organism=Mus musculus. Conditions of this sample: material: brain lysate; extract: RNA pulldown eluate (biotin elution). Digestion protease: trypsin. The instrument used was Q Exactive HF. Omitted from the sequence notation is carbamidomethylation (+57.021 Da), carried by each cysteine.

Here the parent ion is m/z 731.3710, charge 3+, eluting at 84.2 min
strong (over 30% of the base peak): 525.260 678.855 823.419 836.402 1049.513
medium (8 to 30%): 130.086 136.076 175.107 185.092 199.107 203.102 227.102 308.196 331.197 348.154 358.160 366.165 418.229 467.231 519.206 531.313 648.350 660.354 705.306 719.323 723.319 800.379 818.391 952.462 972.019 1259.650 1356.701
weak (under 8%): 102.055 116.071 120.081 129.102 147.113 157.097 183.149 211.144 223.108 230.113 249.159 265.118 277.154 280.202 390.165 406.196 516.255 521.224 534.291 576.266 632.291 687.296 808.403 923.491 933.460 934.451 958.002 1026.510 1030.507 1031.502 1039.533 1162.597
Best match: TTYLEDLPPLPEYELSPSK
Estimated confidence: secure
Modified residues: none; Molecular formula: C101H154N20O34; Calculated mass: 2191.0936 Da; Share of listed intensity explained: 89%; Cleavages seen: 14 of 18; Source protein: G-rich sequence factor 1 (Grsf1, Q8C5Q4); Position in protein: 122-140; Observed mass: 2191.091 Da
Interpreted peaks: immonium E 102.055 | y1-H2O 129.102 | y1-NH3 130.086 | immonium Y 136.076 | y1 147.113 | y3-H2O²⁺ 157.097 | a2 175.107 | int(LP-CO) 183.149 | b2-H2O 185.092 | int(PE-CO) 199.107 | b2 203.102 | int(LP) 211.144 | int(PE) 227.102 | int(YL-CO) 249.159 | int(TY) 265.118 | int(YL) 277.154 | int(LPP) 308.196 | y3 331.197 | b3-H2O 348.154 | int(LED) 358.160 | b3 366.165 | int(PEY) 390.165 | int(YLE) 406.196 | y4 418.229 | y9-H2O²⁺ 516.255 | int(PEYE) 519.206 | int(YLED) 521.224 | y9²⁺ 525.260 | y5 531.313 | int(PPLPE) 534.291 | int(PEYEL) 632.291 | y6 660.354 | y12²⁺ 678.855 | b6-H2O 705.306 | int(PEYELS) 719.323 | b6 723.319 | a7 808.403 | b7-H2O 818.391 | y7 823.419 | b7 836.402 | b8 933.460 | y8-H2O 934.451 | y8 952.462 | b9 1030.507 | y9-H2O 1031.502 | y9 1049.513 | y10 1162.597 | y11 1259.650 | y12 1356.701